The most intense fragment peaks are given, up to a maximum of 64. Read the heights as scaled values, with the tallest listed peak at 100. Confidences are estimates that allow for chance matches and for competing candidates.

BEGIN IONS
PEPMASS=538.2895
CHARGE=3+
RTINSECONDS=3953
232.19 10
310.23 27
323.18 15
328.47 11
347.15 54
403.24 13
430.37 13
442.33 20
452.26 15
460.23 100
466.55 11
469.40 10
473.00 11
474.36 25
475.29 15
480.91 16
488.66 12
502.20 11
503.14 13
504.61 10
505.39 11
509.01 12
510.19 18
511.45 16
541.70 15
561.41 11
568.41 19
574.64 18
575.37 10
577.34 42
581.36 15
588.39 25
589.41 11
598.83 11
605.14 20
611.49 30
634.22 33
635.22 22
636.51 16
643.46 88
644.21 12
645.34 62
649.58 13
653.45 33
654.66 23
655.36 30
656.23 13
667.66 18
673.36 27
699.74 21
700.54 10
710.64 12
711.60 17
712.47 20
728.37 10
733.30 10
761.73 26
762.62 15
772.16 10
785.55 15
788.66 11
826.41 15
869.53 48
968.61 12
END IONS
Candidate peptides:
  ITIPDLTDVNAID[Carbamidomethyl]R (prob. 70%)
Precursor neutral mass: 1611.847 Da
Annotated peaks: 310.23 (b3-H2O), 323.18 (y5²⁺), 347.15 (y2), 430.37 (y7²⁺), 460.23 (y3), 480.91 (y8²⁺), 541.70 (b10²⁺), 577.34 (b11²⁺), 634.22 (b12²⁺), 643.46 (y11²⁺), 645.34 (y5), 653.45 (b6), 869.53 (b8), 968.61 (b9)

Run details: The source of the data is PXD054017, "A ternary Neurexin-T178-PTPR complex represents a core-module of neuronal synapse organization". Species listed for the study: Mus musculus and Rattus norvegicus. Experimental condition: material: brain membrane fraction; treatment: affinity purification with anti-GBRA1; method: Orbitrap Elite, CID top10. Protein digestion was performed with trypsin. Fragment m/z values are accurate only to about 0.5.